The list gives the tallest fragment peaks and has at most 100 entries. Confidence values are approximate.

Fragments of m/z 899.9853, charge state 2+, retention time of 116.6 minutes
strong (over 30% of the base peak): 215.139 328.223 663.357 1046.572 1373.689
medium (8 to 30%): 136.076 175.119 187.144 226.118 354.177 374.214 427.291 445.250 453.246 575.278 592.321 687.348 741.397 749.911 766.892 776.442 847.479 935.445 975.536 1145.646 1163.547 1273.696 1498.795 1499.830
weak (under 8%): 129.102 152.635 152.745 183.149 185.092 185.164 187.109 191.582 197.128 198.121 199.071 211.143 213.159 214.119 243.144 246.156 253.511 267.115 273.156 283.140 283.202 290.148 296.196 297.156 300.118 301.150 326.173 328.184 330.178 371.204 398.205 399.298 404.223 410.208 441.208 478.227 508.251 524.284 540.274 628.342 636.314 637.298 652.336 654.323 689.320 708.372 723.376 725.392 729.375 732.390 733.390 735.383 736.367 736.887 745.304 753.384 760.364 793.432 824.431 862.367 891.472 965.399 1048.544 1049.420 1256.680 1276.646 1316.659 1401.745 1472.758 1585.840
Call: GGVSPQQVAQAIAFAQAR, almost certain, 99%
Mods: none | Intensity explained: 45% | Cleavages seen: 15 of 17 | Organism: Escherichia coli | Precursor neutral mass: 1797.956 Da
Fragment assignments:
175.12	y1
214.12	b3
246.16	y2
273.16	a4
283.14	b4-H2O
290.15	int AFA
301.15	b4
354.18	int PQQ
374.21	y3
398.21	b5
441.21	int SPQQ
445.25	y4
453.25	int PQQV
508.25	b6-H2O
524.28	int PQQVA
592.32	y5
636.31	b7-H2O
637.30	b7-NH3
654.32	b7
663.36	y6
725.39	a8
735.38	b8-H2O
736.37	b8-NH3
741.40	y14-NH3++
749.91	y14++
753.38	b8
776.44	y7
793.43	y15++
824.43	b9
847.48	y8
891.47	precursor-NH3++
935.45	b10-NH3
975.54	y9
1046.57	y10
1145.65	y11
1256.68	y12-NH3
1273.70	y12
1401.75	y13
1498.80	y14
1585.84	y15

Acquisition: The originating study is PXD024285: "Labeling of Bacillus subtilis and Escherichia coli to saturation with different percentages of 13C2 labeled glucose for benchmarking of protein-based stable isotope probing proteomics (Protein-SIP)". Organisms in this study: Escherichia coli and Bacillus subtilis subsp. subtilis 6051-HGW. Benchmark for protein-based stable isotope probing: Escherichia coli and Bacillus subtilis pure cultures were grown to saturation labeling with glucose in which 0 to 10% was replaced by single-carbon labeled 13C2 glucose (eight levels, triplicate cultures). Proteomes were measured to test algorithms estimating 13C content of peptides. Conditions of this sample: strain: K12; material: cells; medium: M9 minimal medium with glucose; treatment: glucose-2-13C labeling; dose: 0% 13C2 glucose (natural abundance). Protease for the digest: trypsin. Run on Q Exactive Plus, fragmented with HCD.